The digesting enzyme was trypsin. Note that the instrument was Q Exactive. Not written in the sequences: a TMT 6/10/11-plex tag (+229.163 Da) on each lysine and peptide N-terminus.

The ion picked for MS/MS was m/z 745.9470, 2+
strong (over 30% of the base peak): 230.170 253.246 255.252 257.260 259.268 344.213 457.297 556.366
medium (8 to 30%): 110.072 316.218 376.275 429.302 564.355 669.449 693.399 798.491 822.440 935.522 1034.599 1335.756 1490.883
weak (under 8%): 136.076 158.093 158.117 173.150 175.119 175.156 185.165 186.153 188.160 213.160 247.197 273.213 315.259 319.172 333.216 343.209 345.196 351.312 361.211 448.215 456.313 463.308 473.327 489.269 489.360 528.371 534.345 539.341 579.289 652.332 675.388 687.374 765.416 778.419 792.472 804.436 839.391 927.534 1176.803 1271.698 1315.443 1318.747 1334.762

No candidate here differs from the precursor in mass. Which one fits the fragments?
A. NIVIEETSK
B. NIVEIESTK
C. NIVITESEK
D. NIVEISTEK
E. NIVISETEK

Answer: A (NIVIEETSK). b and y ion matches: 13 for A, 10 for B, 8 for C, 8 for D and 8 for E.

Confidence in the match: 0.99
Assignments: 230.170 whole tag; 316.218 a1; 344.213 b1; 376.275 y1; 429.302 a2; 457.297 b2; 463.308 y2; 528.371 a3; 539.341 b3-NH3; 556.366 b3; 564.355 y3; 669.449 b4; 675.388 y4-H2O; 693.399 y4; 798.491 b5; 804.436 y5-H2O; 822.440 y5; 927.534 b6; 935.522 y6; 1034.599 y7; 1490.883 prec